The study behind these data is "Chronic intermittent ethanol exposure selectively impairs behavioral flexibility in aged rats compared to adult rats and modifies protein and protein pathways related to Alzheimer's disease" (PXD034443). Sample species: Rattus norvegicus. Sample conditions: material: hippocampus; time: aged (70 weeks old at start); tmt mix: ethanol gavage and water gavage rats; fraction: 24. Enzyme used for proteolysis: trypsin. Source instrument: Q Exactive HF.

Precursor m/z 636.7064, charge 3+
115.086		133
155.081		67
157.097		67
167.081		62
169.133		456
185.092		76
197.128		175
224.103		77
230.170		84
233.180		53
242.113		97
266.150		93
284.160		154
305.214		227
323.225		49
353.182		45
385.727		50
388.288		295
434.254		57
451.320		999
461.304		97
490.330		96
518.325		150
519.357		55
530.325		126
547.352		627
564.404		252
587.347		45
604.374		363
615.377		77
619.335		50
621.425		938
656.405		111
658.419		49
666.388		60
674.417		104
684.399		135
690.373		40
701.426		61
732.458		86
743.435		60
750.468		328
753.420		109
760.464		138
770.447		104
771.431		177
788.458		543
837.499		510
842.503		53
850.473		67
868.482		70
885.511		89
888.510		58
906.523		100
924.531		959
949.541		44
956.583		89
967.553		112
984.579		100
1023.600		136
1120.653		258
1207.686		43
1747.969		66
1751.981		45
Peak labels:
155.081 → int. GP
157.097 → int. PS-CO
167.081 → int. PS-H2O
169.133 → int. PV-CO
185.092 → int. PS
197.128 → int. PV
224.103 → int. GPS-H2O
242.113 → int. GPS
266.150 → int. SPV-H2O
284.160 → int. SPV
305.214 → whole tag
385.727 → b5-H2O^2
434.254 → b6-H2O^2
451.320 → y1
490.330 → int. K(+304.21)G
519.357 → a2
530.325 → b2-NH3
547.352 → b2
564.404 → y2
587.347 → b3-NH3
604.374 → b3
621.425 → y3
674.417 → int. K(+304.21)GPS
684.399 → b4-NH3
701.426 → b4
732.458 → y4-H2O
750.468 → y4
760.464 → a5
770.447 → b5-H2O
771.431 → b5-NH3
788.458 → b5
837.499 → y5
868.482 → b6-NH3
885.511 → b6
906.523 → y6-H2O
924.531 → y6
956.583 → a7
967.553 → b7-NH3
984.579 → b7
1023.600 → y7
1120.653 → y8
1207.686 → y9
Rank 1: NK(+304.21)GPSPVSSEGIK(+304.21)
Certainty: confident, 99%
Other contenders: -
Modified residues: a TMTpro tag on K2 and a TMTpro tag on K13
Calculated mass: 1907.0973 Da
Precursor mass error: +0.0 ppm
Cleavages seen: 11 of 12
Organism: Rattus norvegicus
Observed mass: 1907.097 Da